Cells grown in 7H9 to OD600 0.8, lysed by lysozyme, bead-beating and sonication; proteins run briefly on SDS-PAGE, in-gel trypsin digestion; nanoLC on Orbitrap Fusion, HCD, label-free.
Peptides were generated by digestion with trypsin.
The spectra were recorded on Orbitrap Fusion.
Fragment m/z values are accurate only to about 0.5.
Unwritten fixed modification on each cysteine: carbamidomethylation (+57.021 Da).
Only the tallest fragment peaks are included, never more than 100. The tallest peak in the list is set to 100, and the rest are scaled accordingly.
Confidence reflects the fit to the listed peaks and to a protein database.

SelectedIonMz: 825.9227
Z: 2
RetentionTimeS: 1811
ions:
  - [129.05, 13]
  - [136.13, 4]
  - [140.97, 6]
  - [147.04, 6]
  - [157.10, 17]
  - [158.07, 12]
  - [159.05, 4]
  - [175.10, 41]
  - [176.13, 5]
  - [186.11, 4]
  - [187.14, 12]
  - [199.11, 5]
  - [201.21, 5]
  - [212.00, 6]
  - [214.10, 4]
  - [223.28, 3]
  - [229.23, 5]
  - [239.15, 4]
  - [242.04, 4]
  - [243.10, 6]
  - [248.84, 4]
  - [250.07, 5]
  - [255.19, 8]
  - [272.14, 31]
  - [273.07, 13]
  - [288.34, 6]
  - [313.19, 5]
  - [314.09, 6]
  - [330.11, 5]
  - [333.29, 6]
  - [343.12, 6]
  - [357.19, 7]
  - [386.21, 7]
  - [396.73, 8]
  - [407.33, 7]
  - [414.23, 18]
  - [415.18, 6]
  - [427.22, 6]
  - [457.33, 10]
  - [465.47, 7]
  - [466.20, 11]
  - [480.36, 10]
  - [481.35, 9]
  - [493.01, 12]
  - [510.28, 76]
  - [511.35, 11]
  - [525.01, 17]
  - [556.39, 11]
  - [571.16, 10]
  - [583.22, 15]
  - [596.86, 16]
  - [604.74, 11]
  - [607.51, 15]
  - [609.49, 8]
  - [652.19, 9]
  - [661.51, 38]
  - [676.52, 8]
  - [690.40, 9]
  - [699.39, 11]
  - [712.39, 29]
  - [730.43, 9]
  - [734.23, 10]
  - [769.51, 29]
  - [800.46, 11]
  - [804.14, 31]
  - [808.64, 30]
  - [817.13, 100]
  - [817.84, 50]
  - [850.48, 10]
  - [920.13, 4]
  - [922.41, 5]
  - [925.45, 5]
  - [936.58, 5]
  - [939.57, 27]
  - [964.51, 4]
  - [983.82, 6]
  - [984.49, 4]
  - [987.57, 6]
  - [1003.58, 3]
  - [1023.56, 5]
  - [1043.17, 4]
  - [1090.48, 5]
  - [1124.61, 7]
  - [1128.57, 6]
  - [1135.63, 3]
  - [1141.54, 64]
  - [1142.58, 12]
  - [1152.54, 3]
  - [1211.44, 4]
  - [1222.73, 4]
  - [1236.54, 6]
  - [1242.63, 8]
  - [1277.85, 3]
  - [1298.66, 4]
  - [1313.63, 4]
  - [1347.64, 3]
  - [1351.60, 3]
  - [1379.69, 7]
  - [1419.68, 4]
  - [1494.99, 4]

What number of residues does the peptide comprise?
Number of residues: 15.

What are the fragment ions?
175.10 is y1; 272.14 is y2; 510.28 is y4; 712.39 is y6; 414.23 is y7++; 1128.57 is y10; 1298.66 is y12; 699.39 is y13++; 939.57 is b9; 1141.54 is b11; 1242.63 is b12; 157.10 is y1-H2O; 255.19 is y2-NH3; 407.33 is b4-NH3; 1124.61 is b11-NH3; 129.05 is a1; 690.40 is b13++ or y13-H2O++; 817.13 is precursor-H2O++; 817.84 is precursor-NH3++; 511.35 is y4 iso1; 1142.58 is b11 iso1

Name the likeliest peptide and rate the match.
RPVAVMGLDSDTHPR (0.99)

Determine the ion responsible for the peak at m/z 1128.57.
The ion y10 accounts for m/z 1128.57: the last 10 residues (MGLDSDTHPR), charge 1+.

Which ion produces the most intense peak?
The peak at m/z 817.13 is precursor-H2O++: the whole peptide after loss of water.

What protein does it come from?
DNA 3'-5' helicase (MSMEI_5776, I7GFW3), residues 583 to 597.

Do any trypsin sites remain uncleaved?
There are none.